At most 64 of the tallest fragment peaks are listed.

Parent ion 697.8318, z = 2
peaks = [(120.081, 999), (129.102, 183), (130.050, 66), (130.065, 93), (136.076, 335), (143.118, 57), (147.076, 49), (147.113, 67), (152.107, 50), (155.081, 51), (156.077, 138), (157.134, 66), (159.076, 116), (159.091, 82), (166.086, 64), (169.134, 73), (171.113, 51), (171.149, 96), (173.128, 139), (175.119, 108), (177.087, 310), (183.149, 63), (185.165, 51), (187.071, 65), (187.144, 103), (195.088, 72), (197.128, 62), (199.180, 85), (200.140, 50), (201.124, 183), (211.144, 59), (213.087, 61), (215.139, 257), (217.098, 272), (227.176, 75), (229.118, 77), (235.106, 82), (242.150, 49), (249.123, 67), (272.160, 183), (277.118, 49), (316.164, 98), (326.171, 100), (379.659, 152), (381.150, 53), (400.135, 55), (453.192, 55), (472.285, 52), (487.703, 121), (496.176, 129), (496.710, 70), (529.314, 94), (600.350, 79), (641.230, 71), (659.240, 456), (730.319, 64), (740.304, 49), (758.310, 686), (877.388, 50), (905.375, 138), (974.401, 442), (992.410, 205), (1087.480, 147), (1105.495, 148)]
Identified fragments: [(177.087, "y2 +TG"), (195.088, "b2 +HG"), (381.150, "b4 +GE"), (496.176, "b5 +D"), (659.240, "b6 +Y"), (758.310, "b7 +V"), (379.659, "b7²⁺"), (905.375, "b8 +F"), (453.192, "b8²⁺"), (992.410, "b9 +S"), (496.710, "b9²⁺"), (1105.495, "b10 +L"), (159.076, "y2-H2O"), (272.160, "y3-H2O"), (641.230, "b6-H2O"), (740.304, "b7-H2O"), (974.401, "b9-H2O"), (487.703, "b9-H2O²⁺"), (1087.480, "b10-H2O"), (730.319, "a7"), (877.388, "a8"), (173.128, "internal-SL-CO"), (187.071, "internal-GE"), (187.144, "internal-LT-CO"), (197.128, "internal-LT-H2O"), (199.180, "internal-LL-CO"), (201.124, "internal-SL"), (215.139, "internal-LT"), (217.098, "internal-FS-H2O"), (227.176, "internal-LL"), (235.106, "internal-FS"), (120.081, "immonium F"), (136.076, "immonium Y")]
Top candidate: HGGEDYVFSLLTG (secure, 99%)
Mods: none
Elemental formula: C63H91N15O21
Monoisotopic mass: 1393.6514 Da
Mass error: -1.7 ppm
Explained intensity: 73%
Backbone bonds with an ion: 9 of 12
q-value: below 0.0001
Source protein: Cytochrome c1, heme protein, mitochondrial (Cyc1, Q9D0M3)
Precursor neutral mass: 1393.649 Da

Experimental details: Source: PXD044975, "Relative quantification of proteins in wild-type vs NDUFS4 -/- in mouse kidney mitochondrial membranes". The sample was obtained from Mus musculus. Sample conditions: material: kidney mitochondrial membranes; genotype: Ndufs4 knockout (-/-); health: Leigh syndrome model; time: age 4-5 weeks. Digest: trypsin. The peptide ions were fragmented by HCD; the mass spectrometer was Q Exactive HF.